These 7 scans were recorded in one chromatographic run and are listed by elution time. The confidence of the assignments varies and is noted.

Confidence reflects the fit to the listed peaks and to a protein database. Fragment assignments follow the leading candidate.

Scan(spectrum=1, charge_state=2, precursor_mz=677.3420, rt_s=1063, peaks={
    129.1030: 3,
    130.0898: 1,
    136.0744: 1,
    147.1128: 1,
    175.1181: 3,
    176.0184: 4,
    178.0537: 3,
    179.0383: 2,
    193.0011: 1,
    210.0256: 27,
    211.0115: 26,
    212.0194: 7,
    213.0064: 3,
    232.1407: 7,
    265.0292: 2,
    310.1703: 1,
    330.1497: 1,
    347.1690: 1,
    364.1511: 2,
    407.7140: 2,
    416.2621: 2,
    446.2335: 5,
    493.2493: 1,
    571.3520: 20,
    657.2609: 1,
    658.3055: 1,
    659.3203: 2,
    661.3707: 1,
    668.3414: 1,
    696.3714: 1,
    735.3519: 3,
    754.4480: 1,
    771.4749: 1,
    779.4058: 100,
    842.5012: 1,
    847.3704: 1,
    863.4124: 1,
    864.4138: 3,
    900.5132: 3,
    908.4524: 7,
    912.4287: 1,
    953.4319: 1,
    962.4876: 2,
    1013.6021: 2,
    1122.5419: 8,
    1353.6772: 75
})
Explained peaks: none made
Possible sequences: none found
Neutral mass: 1352.669 Da

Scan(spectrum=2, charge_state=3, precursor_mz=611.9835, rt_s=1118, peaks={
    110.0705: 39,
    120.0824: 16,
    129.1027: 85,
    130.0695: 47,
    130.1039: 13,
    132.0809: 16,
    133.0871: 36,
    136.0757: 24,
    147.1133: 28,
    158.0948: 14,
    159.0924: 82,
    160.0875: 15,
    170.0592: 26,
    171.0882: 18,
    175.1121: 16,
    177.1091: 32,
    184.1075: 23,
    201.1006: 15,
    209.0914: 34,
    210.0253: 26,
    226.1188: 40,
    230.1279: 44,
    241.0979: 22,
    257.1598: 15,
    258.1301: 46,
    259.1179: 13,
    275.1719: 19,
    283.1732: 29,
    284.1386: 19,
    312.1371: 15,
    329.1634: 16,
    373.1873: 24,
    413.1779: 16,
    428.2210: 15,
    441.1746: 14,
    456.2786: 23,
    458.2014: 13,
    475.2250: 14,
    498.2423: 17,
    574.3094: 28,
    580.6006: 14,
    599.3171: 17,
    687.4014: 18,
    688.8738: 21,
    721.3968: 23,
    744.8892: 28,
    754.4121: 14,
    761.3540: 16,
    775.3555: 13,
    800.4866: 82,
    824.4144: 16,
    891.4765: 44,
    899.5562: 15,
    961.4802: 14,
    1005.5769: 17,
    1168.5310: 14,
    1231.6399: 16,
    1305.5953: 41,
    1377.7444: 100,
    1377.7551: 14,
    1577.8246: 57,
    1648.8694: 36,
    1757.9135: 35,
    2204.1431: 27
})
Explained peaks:
| m/z | ion |
|---|---|
| 147.1133 | y1 |
| 275.1719 | y2 |
| 754.4121 | y6 |
| 891.4765 | y7 |
| 688.8738 | y11^2+ |
| 329.1634 | b3 |
| 458.2014 | b4 |
| 129.1027 | y1-18 |
| 257.1598 | y2-18 |
| 744.8892 | y12-17^2+ |
| 230.1279 | a2 |
| 373.1873 | int PFQ |
| 110.0705 | Imm-H |
| 120.0824 | Imm-F |
| 159.0924 | Imm-W |
Possible sequences:
1. WAAEPFQIHHQTIQK 90%
Neutral mass: 1832.929 Da

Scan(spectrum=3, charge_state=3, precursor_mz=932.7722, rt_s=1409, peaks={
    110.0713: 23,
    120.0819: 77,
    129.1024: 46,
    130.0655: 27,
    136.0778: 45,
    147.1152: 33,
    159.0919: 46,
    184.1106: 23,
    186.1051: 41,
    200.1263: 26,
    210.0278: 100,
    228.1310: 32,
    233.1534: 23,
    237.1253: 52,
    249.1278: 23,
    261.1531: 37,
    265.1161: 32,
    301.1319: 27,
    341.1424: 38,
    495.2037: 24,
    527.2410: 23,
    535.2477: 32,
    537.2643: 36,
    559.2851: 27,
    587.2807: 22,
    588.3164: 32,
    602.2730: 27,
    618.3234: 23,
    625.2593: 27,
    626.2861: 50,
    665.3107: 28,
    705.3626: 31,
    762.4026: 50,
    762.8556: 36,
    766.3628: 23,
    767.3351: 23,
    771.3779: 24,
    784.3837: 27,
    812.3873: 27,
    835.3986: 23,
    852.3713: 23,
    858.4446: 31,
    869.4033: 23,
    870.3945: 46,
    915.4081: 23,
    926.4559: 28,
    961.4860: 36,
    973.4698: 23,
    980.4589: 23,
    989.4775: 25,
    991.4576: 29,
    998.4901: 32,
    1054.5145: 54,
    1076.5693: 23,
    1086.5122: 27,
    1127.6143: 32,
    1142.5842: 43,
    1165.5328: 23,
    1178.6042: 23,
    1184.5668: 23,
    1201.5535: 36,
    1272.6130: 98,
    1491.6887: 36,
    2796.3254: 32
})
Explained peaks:
| m/z | ion |
|---|---|
| 147.1152 | y1 |
| 261.1531 | y2 |
| 537.2643 | y4 |
| 870.3945 | y7 |
| 998.4901 | y8 |
| 1184.5668 | y10 |
| 762.8556 | y13^2+ |
| 527.2410 | b5 |
| 812.3873 | b7 |
| 1054.5145 | b9 |
| 1272.6130 | b11 |
| 129.1024 | y1-18 |
| 2796.3254 | p |
| 110.0713 | Imm-H |
| 120.0819 | Imm-F |
| 159.0919 | Imm-W |
Possible sequences:
1. GQFGHVWIEFAPNEEGKGFEFENK 90%
Neutral mass: 2795.295 Da

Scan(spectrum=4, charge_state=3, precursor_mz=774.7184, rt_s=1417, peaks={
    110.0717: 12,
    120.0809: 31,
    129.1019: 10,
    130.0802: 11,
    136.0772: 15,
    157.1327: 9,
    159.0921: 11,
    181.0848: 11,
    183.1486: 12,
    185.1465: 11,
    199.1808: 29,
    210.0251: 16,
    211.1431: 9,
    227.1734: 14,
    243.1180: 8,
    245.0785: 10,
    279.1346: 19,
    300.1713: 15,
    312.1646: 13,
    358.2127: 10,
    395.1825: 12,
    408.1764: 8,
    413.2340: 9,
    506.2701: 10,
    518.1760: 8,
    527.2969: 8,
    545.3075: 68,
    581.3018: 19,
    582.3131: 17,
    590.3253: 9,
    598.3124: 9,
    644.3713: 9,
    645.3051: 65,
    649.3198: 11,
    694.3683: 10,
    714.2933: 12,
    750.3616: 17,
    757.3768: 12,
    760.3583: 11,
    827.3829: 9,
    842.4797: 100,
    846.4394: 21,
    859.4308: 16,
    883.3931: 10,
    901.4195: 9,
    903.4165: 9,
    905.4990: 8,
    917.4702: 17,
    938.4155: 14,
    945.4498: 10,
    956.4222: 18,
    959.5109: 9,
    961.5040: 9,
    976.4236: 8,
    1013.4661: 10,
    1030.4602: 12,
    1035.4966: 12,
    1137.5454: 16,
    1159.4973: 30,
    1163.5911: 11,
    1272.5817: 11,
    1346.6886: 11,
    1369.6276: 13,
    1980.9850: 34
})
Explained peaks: none made
Possible sequences: unassigned
Neutral mass: 2321.133 Da
Seems to contain ions of: DEGDTPVIEPVDTLPTVPPGFK (3+, m/z 775.06): b2 245.0785, b5 518.1760, y5 545.3075, b7 714.2933, b8 827.3829, y8 842.4797, b9 956.4222

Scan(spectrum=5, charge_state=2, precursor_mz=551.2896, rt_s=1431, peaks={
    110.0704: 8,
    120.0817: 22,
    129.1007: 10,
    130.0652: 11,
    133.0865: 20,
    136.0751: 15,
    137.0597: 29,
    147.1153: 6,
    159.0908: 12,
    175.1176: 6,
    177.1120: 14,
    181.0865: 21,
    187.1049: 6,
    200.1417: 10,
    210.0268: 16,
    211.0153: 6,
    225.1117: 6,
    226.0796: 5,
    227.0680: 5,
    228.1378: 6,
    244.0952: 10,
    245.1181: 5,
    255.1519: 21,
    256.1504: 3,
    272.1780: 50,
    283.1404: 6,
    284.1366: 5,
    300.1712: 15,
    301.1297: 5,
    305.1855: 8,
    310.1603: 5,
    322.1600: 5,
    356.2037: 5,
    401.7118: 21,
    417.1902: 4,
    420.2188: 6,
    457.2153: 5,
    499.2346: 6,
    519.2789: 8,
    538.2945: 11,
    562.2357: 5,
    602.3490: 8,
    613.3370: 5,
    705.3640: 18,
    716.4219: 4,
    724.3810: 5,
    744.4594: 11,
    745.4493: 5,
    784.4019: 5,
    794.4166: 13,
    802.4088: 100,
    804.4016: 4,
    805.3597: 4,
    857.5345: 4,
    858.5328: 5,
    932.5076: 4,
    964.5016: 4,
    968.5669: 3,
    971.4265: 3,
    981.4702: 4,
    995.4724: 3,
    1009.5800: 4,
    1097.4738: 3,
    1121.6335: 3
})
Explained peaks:
| m/z | ion |
|---|---|
| 147.1153 | y1 |
| 305.1855 | y3 |
| 420.2188 | y4 |
| 519.2789 | y5 |
| 705.3640 | y6 |
| 802.4088 | y7 |
| 401.7118 | y7^2+ |
| 300.1712 | b2 |
| 784.4019 | y7-18 |
| 272.1780 | a2 |
| 159.0908 | Imm-W |
Possible sequences:
1. WLPWVDGTK 80%
Neutral mass: 1100.565 Da

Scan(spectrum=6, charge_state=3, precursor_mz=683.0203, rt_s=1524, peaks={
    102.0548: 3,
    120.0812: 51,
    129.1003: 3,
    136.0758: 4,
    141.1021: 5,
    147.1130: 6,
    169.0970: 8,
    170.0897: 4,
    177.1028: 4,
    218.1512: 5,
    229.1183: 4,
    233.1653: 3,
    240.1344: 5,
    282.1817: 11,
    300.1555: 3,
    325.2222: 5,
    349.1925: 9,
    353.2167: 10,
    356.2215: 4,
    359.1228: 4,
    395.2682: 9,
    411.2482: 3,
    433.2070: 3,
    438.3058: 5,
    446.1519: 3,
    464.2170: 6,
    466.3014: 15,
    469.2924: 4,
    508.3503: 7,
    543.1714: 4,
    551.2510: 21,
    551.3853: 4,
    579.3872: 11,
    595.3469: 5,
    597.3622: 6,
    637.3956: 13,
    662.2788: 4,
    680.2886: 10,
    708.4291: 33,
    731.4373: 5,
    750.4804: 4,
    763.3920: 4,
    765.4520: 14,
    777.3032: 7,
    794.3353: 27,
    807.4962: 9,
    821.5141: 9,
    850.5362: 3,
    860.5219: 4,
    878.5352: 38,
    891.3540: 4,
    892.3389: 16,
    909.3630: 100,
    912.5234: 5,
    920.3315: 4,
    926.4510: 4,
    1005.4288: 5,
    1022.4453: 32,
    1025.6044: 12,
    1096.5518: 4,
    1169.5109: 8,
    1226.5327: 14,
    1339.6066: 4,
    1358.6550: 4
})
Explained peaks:
| m/z | ion |
|---|---|
| 147.1130 | y1 |
| 218.1512 | y2 |
| 349.1925 | y3 |
| 464.2170 | y4 |
| 551.2510 | y5 |
| 680.2886 | y6 |
| 794.3353 | y7 |
| 909.3630 | y8 |
| 1022.4453 | y9 |
| 1169.5109 | y10 |
| 1226.5327 | y11 |
| 169.0970 | b2 |
| 240.1344 | b3 |
| 353.2167 | b4 |
| 466.3014 | b5 |
| 579.3872 | b6 |
| 708.4291 | b7 |
| 821.5141 | b8 |
| 878.5352 | b9 |
| 1025.6044 | b10 |
| 662.2788 | y6-18 |
| 777.3032 | y7-17 |
| 891.3540 | y8-18 |
| 892.3389 | y8-17 |
| 1005.4288 | y9-17 |
| 860.5219 | b9-18 |
| 141.1021 | a2 |
| 325.2222 | a4 |
| 438.3058 | a5 |
| 850.5362 | a9 |
| 229.1183 | int ID |
| 282.1817 | int PAI |
| 300.1555 | int ELG |
| 359.1228 | int DNE |
| 395.2682 | int PAIL |
| 433.2070 | int GFID |
| 446.1519 | int DNES |
| 508.3503 | int PAILI |
| 637.3956 | int PAILIE |
| 102.0548 | Imm-E |
| 120.0812 | Imm-F |
Possible sequences:
1. APAILIELGFIDNESDMAK 99%
Neutral mass: 2046.039 Da

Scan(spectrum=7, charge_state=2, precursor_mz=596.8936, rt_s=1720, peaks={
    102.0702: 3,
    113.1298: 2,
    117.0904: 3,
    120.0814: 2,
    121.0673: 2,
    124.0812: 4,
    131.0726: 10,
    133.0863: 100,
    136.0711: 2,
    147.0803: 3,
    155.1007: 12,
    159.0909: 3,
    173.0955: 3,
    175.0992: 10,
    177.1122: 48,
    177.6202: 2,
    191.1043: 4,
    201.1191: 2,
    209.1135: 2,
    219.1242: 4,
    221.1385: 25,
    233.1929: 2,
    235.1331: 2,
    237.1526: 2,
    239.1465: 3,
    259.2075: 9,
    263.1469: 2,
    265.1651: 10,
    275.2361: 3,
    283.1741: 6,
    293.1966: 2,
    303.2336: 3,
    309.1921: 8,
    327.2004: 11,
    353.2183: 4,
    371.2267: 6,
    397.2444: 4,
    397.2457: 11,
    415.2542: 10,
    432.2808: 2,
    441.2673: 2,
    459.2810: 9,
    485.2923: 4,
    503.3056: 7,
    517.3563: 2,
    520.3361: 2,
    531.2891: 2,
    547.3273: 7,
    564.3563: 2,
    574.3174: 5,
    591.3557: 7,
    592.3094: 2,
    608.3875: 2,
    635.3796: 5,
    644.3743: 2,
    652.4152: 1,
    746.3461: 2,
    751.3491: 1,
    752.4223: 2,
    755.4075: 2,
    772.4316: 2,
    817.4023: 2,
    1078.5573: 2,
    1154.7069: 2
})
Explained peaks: none made
Possible sequences: unassigned
Neutral mass: 1191.773 Da

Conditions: organism=Bacillus thuringiensis. The enzyme used for digestion was trypsin. Data were collected on TripleTOF 6600.